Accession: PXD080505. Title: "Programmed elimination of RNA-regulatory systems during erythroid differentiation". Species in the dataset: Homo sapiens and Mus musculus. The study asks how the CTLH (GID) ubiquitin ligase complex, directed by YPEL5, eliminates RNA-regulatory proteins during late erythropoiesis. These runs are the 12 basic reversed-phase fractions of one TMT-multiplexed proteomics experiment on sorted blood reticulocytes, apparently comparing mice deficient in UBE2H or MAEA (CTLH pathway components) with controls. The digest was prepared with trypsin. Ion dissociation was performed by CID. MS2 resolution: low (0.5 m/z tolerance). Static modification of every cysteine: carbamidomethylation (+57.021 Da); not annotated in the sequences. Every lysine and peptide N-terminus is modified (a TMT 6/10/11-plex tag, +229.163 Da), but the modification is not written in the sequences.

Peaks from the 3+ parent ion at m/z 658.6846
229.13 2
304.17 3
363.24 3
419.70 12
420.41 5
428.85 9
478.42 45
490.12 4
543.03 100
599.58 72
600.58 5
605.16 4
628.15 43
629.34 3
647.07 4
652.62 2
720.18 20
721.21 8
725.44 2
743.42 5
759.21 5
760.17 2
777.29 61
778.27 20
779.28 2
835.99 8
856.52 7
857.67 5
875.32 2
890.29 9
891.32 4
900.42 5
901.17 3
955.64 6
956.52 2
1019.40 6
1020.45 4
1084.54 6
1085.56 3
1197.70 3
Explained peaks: y2 (304.17) | y3 (490.12) | y4 (605.16) | y5 (720.18) | y6 (777.29) | y7 (890.29) | y8 (1019.40) | b5 (743.42) | b6 (856.52) | b6²⁺ (428.85) | b7 (955.64) | b7²⁺ (478.42) | b8 (1084.54) | b8²⁺ (543.03) | b9 (1197.70) | b9²⁺ (599.58) | b10²⁺ (628.15) | b13²⁺ (835.99) | b14²⁺ (900.42) | y6-H2O (759.21) | b5-H2O (725.44) | b6-H2O²⁺ (419.70) | precursor-H2O³⁺ (652.62) | y5 13C (721.21) | y6 13C (778.27) | b6 13C (857.67) | y7 13C (891.32) | b7 13C (956.52) | y8 13C (1020.45) | b8 13C (1085.56)
Candidate sequences:
* EAIVTLVELGDDWER (prob. 99%)
Modifications: only the fixed ones
Formula: C85[13C]4H141N20[15N]O29
Calculated mass: 1973.0309 Da
Intensity explained: 94%
Species: Mus musculus
Order taken from the database: E1-T5